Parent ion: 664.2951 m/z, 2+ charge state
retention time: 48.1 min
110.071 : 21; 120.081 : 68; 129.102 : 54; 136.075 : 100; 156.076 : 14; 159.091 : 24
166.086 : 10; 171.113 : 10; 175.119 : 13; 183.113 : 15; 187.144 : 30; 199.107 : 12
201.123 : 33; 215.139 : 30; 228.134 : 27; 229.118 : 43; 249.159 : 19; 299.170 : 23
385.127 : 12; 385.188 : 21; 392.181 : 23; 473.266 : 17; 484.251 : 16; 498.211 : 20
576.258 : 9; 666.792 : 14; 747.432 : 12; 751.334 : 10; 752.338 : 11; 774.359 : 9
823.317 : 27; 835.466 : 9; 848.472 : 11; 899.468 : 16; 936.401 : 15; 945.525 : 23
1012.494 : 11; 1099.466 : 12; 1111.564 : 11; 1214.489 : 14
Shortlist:
* IDYLC[Carbamidomethyl]SHLC[Carbamidomethyl]F | near certain, 99%
Modified residues: carbamidomethylation on C5 and carbamidomethylation on C9 | Bonds covered: 6 of 9 | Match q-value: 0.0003
Peak labels:
110.071 : 21 H immonium; 120.081 : 68 F immonium; 129.102 : 54 unknown; 136.075 : 100 Y immonium; 156.076 : 14 unknown; 159.091 : 24 unknown
166.086 : 10 y1+; 171.113 : 10 unknown; 175.119 : 13 unknown; 183.113 : 15 unknown; 187.144 : 30 unknown; 199.107 : 12 unknown
201.123 : 33 a2+; 215.139 : 30 unknown; 228.134 : 27 unknown; 229.118 : 43 b2+; 249.159 : 19 unknown; 299.170 : 23 unknown
385.127 : 12 int C[Carbamidomethyl]SH; 385.188 : 21 unknown; 392.181 : 23 b3+; 473.266 : 17 unknown; 484.251 : 16 unknown; 498.211 : 20 int LC[Carbamidomethyl]SH
576.258 : 9 y4+; 666.792 : 14 unknown; 747.432 : 12 unknown; 751.334 : 10 unknown; 752.338 : 11 unknown; 774.359 : 9 unknown
823.317 : 27 y6+; 835.466 : 9 unknown; 848.472 : 11 unknown; 899.468 : 16 unknown; 936.401 : 15 y7+; 945.525 : 23 unknown
1012.494 : 11 unknown; 1099.466 : 12 y8+; 1111.564 : 11 unknown; 1214.489 : 14 y9+

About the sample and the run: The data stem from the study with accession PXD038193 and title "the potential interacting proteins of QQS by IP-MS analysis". Biological source: Arabidopsis thaliana. Sample conditions: material: anthers; time: flower stage 12-15; genotype: wild type; extract: anti-FLAG immunoprecipitation. The proteins had been digested by trypsin. Acquired on LTQ with HCD.